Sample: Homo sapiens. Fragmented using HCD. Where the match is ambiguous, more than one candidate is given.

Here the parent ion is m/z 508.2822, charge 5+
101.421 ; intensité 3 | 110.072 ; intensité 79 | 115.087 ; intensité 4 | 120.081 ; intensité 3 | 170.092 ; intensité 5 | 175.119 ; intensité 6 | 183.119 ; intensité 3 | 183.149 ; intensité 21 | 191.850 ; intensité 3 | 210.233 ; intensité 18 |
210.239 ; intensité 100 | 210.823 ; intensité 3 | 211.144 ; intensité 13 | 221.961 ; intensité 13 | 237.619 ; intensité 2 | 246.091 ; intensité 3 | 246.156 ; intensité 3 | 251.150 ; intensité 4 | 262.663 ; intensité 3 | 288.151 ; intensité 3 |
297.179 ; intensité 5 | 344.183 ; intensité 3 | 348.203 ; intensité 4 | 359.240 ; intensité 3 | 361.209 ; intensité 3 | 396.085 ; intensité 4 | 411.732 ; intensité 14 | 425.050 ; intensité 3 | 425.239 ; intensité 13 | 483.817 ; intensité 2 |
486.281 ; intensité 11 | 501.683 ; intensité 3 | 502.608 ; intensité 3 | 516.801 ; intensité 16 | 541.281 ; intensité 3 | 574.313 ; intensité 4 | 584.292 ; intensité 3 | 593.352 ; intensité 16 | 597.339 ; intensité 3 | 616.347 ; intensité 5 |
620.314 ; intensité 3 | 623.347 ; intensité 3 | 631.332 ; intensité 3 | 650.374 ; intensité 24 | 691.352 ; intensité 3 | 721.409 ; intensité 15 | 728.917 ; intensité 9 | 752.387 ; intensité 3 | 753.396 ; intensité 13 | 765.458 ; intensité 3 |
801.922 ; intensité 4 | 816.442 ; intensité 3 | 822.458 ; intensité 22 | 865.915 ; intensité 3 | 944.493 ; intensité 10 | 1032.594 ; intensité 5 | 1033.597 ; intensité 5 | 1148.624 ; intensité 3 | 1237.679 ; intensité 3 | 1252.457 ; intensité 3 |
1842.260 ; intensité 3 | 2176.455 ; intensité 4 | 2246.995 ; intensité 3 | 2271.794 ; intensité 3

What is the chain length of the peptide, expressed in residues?
A total of 25 residues.

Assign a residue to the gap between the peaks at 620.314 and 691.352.
Spacing 71.038 -> alanine (A), residue mass 71.037.

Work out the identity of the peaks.
110.07: imm H
650.37: y6
822.46: y8
183.15: a2
593.35: y5
516.80: y10^2
721.41: y7
411.73: y8^2
753.40: b15^2
425.24: int. PLVD
211.14: b2
486.28: y14^3
944.49: b10
728.92: y14^2
175.12: y1
1033.60: y10 iso1
297.18: y5^2
616.35: y18^3
1032.59: y10
251.15: int. LH
574.31: y11^2
801.92: b16^2
348.20: b3
359.24: y3
361.21: y7^2
620.31: b6
691.35: b7
541.28: b11^2
597.34: y17^3
246.16: y2

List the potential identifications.
PLHQGSAGPVHPLVDPLTAGPHLAR (99%)

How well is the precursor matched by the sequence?
m/z calculated: 508.2805. Resulting error: +3.3 ppm.

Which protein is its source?
Arginine-glutamic acid dipeptide repeats protein (RERE, Q9P2R6), residues 1443 to 1467.

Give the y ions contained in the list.
y1, y2, y3, y5, y6, y7, y8, y10, y11, y14, y17 and y18.